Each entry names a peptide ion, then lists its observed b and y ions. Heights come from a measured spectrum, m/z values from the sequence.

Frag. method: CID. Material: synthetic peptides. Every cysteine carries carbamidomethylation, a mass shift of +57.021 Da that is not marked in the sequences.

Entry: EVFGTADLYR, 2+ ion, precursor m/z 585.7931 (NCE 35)
175.119	2	y1
229.118	12	b2
338.182	20	y2
376.187	4	b3
433.208	2	b4
451.266	11	y3
471.738	100	y8^2
534.256	5	b5
566.293	32	y4
605.293	3	b6
637.330	58	y5
720.320	2	b7
738.378	17	y6
795.400	38	y7
833.404	3	b8
942.468	43	y8
996.467	2	b9

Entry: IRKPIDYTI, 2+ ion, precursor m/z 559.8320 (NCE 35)
233.150	15	y2
270.192	11	b2
362.229	7	b6^2
396.213	8	y3
398.287	13	b3
443.761	29	b7^2
494.285	100	b8^2
503.290	48	y8^2
511.240	2	y4
608.424	24	b5
721.377	8	y6
723.451	49	b6
849.472	9	y7
886.515	29	b7
987.562	5	b8
1005.573	1	y8

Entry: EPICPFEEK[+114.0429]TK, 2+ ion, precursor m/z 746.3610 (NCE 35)
248.160	2	y2
340.187	1	b3
490.298	10	y3
496.756	5	y7^2
500.217	4	b4
576.771	61	y8^2
619.341	20	y4
622.784	3	b9^2
633.313	11	y9^2
681.840	8	y10^2
748.384	1	y5
873.381	1	b7
895.452	6	y6
992.505	100	y7
1152.535	11	y8
1265.620	2	y9
1345.609	1	b10

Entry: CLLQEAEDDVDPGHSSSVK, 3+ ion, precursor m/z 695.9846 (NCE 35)
246.181	14	y2
274.122	9	b2
387.206	14	b3
399.709	27	y8^2
457.222	5	y9^2
506.757	5	y10^2
507.277	5	y5
515.265	5	b4
564.270	6	y11^2
621.784	8	y12^2
644.336	8	y6
686.305	37	y13^2
701.358	3	y7
715.344	3	b6
786.345	30	y15^2
790.338	2	b14^2
798.410	25	y8
833.854	3	b15^2
844.387	3	b7
850.374	33	y16^2
906.916	100	y17^2
913.437	8	y9
959.414	5	b8
963.458	2	y18^2
1012.506	3	y10
1074.441	8	b9
1173.509	2	b10
1288.536	8	b11

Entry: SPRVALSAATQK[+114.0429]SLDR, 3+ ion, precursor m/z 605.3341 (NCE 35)
175.119	6	y1
185.092	1	b2
290.146	17	y2
312.695	2	b6^2
341.193	2	b3
356.211	3	b7^2
366.704	11	y5^2
391.730	11	b8^2
403.230	19	y3
427.248	11	b9^2
430.733	8	y6^2
440.262	4	b4
477.772	26	b10^2
481.257	35	y7^2
490.262	100	y4
511.299	10	b5
516.775	13	y8^2
541.801	8	b11^2
552.294	9	y9^2
595.810	2	y10^2
624.383	23	b6
652.352	3	y11^2
662.870	40	b12^2
687.870	5	y12^2
706.386	7	b13^2
711.415	21	b7
732.400	70	y5
737.405	2	y13^2
762.928	11	b14^2
782.452	48	b8
815.455	5	y14^2
820.442	21	b15^2
853.489	52	b9
860.458	32	y6
954.537	16	b10
961.506	23	y7
1032.543	6	y8
1082.595	11	b11

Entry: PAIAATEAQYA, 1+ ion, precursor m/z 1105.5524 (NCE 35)
353.218	2	b4
424.255	3	b5
525.303	2	b6
654.346	17	b7
682.304	4	y6
725.383	23	b8
753.341	2	y7
824.378	3	y8
853.441	60	b9
937.463	1	y9
1008.500	2	y10
1016.505	100	b10

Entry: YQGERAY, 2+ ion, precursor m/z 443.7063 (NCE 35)
182.081	4	y1
292.129	43	b2
349.151	2	b3
353.169	5	b6^2
362.175	3	y6^2
409.219	2	y3
538.262	2	y4
595.283	100	y5
705.331	4	b6
723.342	3	y6

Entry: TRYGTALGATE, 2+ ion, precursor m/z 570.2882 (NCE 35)
249.108	30	y2
258.156	6	b2
320.145	3	y3
377.167	10	y4
382.208	1	b7^2
410.719	8	b8^2
421.219	2	b3
446.238	11	b9^2
478.241	11	b4
490.251	21	y5
496.762	54	b10^2
519.764	4	y10^2
561.288	100	y6
579.289	5	b5
650.326	19	b6
662.336	4	y7
719.357	3	y8
763.410	50	b7
820.431	15	b8
882.420	14	y9
891.468	70	b9
992.516	23	b10